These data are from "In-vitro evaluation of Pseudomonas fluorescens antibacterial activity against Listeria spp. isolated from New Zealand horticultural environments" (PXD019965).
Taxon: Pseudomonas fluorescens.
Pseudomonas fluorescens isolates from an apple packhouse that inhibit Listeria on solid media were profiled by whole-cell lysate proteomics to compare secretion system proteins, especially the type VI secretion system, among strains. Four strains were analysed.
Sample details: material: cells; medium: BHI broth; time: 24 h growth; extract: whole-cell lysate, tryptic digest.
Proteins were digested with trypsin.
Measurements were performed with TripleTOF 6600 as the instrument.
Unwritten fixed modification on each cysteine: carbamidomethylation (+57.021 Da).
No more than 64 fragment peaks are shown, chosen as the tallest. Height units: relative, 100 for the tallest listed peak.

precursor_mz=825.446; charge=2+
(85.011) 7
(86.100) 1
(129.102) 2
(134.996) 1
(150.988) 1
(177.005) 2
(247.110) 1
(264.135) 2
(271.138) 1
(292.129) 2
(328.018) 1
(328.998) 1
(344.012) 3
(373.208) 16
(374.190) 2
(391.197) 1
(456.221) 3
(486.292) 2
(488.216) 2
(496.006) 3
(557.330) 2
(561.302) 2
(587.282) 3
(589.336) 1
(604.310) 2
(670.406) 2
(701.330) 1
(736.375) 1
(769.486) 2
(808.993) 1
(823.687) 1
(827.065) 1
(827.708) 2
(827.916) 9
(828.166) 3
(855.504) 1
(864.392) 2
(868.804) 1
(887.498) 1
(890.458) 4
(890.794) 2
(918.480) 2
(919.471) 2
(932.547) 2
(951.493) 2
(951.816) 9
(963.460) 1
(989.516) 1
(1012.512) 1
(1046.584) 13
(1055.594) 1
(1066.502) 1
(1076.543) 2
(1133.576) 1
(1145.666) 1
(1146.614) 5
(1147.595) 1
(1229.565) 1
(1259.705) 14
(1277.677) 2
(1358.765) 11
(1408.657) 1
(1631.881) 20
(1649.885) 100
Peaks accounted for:
129.102 → y1-18
264.135 → a2
292.129 → b2
373.208 → y3
391.197 → b3
486.292 → y4
488.216 → b4-17
557.330 → y5
587.282 → b5-17
604.310 → b5
670.406 → y6
701.330 → b6-17
769.486 → y7
864.392 → b7-17
932.547 → y8
963.460 → b8-17
1046.584 → y9
1076.543 → b9-17
1145.666 → y10
1147.595 → b10-17
1259.705 → y11
1277.677 → b11
1358.765 → y12
1649.885 → prec
ID: QYVNVNYVLALPEK - 99%
Modifications: none | Molecular formula: C77H120N18O22 | Monoisotopic mass: 1648.8825 Da | Bonds covered: 10 of 13 | Precursor neutral mass: 1648.877 Da | Order not fixed by the main ion series: Q1-Y2, P12-K14